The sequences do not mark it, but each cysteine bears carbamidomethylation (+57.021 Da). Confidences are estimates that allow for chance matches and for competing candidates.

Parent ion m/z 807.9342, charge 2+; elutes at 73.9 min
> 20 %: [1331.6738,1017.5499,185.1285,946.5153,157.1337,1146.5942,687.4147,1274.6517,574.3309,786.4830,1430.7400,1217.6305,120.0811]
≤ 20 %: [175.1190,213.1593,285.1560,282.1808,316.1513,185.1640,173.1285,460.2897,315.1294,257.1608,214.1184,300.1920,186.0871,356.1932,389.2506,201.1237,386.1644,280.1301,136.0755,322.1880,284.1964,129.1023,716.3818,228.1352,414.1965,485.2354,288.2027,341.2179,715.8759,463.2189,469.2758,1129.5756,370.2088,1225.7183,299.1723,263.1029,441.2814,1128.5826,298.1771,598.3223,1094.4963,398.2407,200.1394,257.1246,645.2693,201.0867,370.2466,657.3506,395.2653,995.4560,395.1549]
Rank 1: AIVGGAEACVINATIR (confident, 99%)
Mods: only the fixed ones; Chemical formula: C68H119N21O22S; Precursor error: -1.3 ppm; Explained intensity: 79%; Observed mass: 1613.854 Da; Order taken from the database: A1-I2
Peak labels: 175.1190 is y1 +R, 288.2027 is y2 +I, 389.2506 is y3 +T, 460.2897 is y4 +A, 574.3309 is y5 +N, 687.4147 is y6 +I, 786.4830 is y7 +V, 946.5153 is y8 +C, 1017.5499 is y9 +A, 1146.5942 is y10 +E, 1217.6305 is y11 +A, 1274.6517 is y12 +G, 1331.6738 is y13 +G, 1430.7400 is y14 +V, 715.8759 is y14^2, 185.1285 is b2 +AI, 284.1964 is b3 +V, 341.2179 is b4 +G, 398.2407 is b5 +G, 469.2758 is b6 +A, 598.3223 is b7 +E, 1128.5826 is y10-18, 1129.5756 is y10-17, 157.1337 is a2, 370.2466 is a5, 441.2814 is a6, 185.1640 is int(IV-28), 186.0871 is int(NA), 200.1394 is int(IN-28), 201.0867 is int(AE), 213.1593 is int(IV), 214.1184 is int(VGG), 228.1352 is int(IN), 285.1560 is int(VGGA), 299.1723 is int(INA), 315.1294 is int(GGAE), 716.3818 is y14^2 13C

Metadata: Biological source: Methylocystis hydrogenophila. Conditions of this sample: strain: SC2; material: cells. Protein digestion was performed with trypsin. These spectra were measured on Q Exactive.